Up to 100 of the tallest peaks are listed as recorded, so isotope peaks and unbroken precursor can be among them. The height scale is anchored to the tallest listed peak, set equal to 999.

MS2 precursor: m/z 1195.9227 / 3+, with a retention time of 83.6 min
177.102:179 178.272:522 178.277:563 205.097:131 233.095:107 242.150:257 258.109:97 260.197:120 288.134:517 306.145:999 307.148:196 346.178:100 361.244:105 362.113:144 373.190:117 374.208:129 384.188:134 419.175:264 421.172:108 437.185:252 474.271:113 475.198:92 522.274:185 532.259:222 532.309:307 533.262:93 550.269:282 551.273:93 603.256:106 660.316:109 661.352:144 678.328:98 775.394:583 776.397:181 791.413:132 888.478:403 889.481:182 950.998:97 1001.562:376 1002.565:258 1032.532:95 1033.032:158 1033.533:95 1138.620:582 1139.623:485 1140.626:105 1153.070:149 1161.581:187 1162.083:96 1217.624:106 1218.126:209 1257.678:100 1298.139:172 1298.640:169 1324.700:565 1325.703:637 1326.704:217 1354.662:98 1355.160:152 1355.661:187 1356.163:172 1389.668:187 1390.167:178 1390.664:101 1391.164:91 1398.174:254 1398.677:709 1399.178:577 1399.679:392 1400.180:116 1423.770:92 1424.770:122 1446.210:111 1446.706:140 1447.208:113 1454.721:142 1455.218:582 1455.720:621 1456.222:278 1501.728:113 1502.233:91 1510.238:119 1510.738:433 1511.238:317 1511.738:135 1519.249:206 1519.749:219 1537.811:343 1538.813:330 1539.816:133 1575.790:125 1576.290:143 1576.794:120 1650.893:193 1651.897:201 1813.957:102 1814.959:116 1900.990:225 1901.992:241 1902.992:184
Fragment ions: y2 (260.197), y3 (361.244), y5 (532.309), y6 (661.352), y7 (775.394), y8 (888.478), y9 (1001.562), y10 (1138.620), y11 (1324.700), y12 (1423.770), y13 (1537.811), y14 (1650.893), y15 (1813.957), y16 (1900.990), y16²⁺ (950.998), y17²⁺ (1032.532), y20²⁺ (1217.624), y22²⁺ (1354.662), y23²⁺ (1398.174), y24²⁺ (1454.721), b2 (205.097), b3 (306.145), b4 (437.185), b5 (550.269), b6 (678.328), b7 (791.413), y23-NH3²⁺ (1389.668), y24-NH3²⁺ (1446.210), y25-NH3²⁺ (1510.238), b3-H2O (288.134), b4-H2O (419.175), b5-H2O (532.259), b6-H2O (660.316), a2 (177.102), a5 (522.274), int(TM) (233.095), int(LQ) (242.150), int(QE) (258.109), int(TML) (346.178), int(SNC(cam)) (362.113), int(MLQ) (373.190), int(QEY) (421.172), int(LSNC(cam)) (475.198), b3 isotope (307.148), b5-H2O isotope (533.262), b5 isotope (551.273), y7 isotope (776.397), y8 isotope (889.481), y9 isotope (1002.565), y17²⁺ isotope (1033.032), y17²⁺ 2nd isotope (1033.533), y10 isotope (1139.623), y10 2nd isotope (1140.626), y20²⁺ isotope (1218.126), y11 isotope (1325.703), y11 2nd isotope (1326.704), y22²⁺ isotope (1355.160), y22²⁺ 2nd isotope (1355.661), y22²⁺ 3rd isotope (1356.163), y23-NH3²⁺ isotope (1390.167), y23-NH3²⁺ 2nd isotope (1390.664), y23-NH3²⁺ 3rd isotope (1391.164), y23²⁺ isotope (1398.677), y23²⁺ 2nd isotope (1399.178), y23²⁺ 3rd isotope (1399.679), y12 isotope (1424.770), y24-NH3²⁺ isotope (1446.706), y24-NH3²⁺ 2nd isotope (1447.208), y13 isotope (1538.813), y13 2nd isotope (1539.816), y14 isotope (1651.897), y15 isotope (1814.959), y16 isotope (1901.992), y16 2nd isotope (1902.992)
Shortlist: {"GFTMLQLSNC(cam)IQEYSYLNVWHLINEGNTLK": "high"}
Precursor mass error: +0.9 ppm
Explained intensity: 74%
Backbone bonds with an ion: 23 of 29
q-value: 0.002
Species: Saccharomyces cerevisiae
Neutral mass: 3584.746 Da

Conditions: Sample from Saccharomyces cerevisiae. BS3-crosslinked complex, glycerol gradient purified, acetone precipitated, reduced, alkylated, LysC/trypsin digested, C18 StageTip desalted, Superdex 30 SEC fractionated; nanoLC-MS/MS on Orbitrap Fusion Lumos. The sample: run type: fraction series; material: purified MCM2-7 double hexamer-Sld3/Sld7 protein complex; treatment: BS3 crosslinking; dose: 5 mM BS3; extract: tryptic peptides, size exclusion enriched crosslinked peptides; fraction: SEC fraction 5. Enzymatic digestion was performed using trypsin. Run on Orbitrap Fusion Lumos.